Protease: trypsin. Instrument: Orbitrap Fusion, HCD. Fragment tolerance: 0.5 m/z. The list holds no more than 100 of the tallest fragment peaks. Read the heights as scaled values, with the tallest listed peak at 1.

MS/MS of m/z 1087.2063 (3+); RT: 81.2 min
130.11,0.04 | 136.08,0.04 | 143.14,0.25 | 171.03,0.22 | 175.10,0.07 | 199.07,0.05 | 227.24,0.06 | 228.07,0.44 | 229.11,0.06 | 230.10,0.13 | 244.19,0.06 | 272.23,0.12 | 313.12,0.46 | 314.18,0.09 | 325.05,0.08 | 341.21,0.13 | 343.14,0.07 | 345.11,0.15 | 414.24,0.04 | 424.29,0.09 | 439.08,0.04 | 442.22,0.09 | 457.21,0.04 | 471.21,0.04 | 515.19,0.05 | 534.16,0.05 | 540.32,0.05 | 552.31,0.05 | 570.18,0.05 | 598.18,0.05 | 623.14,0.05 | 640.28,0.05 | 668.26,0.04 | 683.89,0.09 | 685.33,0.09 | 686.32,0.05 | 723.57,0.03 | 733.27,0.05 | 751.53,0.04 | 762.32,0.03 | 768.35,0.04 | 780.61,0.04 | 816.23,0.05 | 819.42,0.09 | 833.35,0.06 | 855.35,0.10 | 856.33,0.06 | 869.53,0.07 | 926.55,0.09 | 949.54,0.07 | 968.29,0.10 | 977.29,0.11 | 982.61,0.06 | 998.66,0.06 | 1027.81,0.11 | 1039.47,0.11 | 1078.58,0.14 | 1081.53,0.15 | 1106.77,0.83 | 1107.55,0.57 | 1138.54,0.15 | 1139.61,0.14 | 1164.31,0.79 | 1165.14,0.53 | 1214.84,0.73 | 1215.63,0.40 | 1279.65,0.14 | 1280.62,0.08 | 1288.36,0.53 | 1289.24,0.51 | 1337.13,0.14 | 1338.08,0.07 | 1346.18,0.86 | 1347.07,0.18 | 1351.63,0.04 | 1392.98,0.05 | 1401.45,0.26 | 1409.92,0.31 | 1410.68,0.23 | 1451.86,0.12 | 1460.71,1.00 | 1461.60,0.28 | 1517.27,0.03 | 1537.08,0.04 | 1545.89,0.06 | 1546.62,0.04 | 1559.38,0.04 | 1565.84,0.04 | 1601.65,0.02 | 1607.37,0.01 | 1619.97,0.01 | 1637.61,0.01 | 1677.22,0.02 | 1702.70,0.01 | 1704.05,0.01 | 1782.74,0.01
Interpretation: VAGITQDFTDGTTTNTGRGLDVAISQNGFFR
Match confidence: 0.99
Also possible: none close
PTMs: none
Chemical formula: C140H219N41O49
Calculated mass: 3258.5905 Da
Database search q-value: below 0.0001
Precursor neutral mass: 3258.597 Da
Order not shown by the fragments: V1-A2, G11-T12, G17-G19, L20-D21, A23-I24, N27-F30
Explained peaks:
  143.14 a_2
  171.03 b_2
  175.10 y_1
  228.07 b_3
  341.21 b_4
  414.24 a_5
  424.29 b_5-H2O
  442.22 b_5
  552.31 b_6-H2O
  570.18 b_6
  640.28 y_5
  668.26 b_7-NH3
  683.89 y_12 2+
  685.33 b_7
  686.32 b_7 M+1
  768.35 y_6
  819.42 y_15 2+
  855.35 y_7
  856.33 y_7 M+1
  869.53 y_16 2+
  926.55 y_17 2+
  977.29 y_18 2+
  1027.81 y_19 2+
  1039.47 y_9
  1081.53 precursor-H2O 3+
  1106.77 y_21 2+
  1138.54 y_10
  1164.31 y_22 2+
  1214.84 y_23 2+
  1288.36 y_24 2+
  1337.13 y_25-NH3 2+ or y_25-H2O 2+
  1409.92 y_26 2+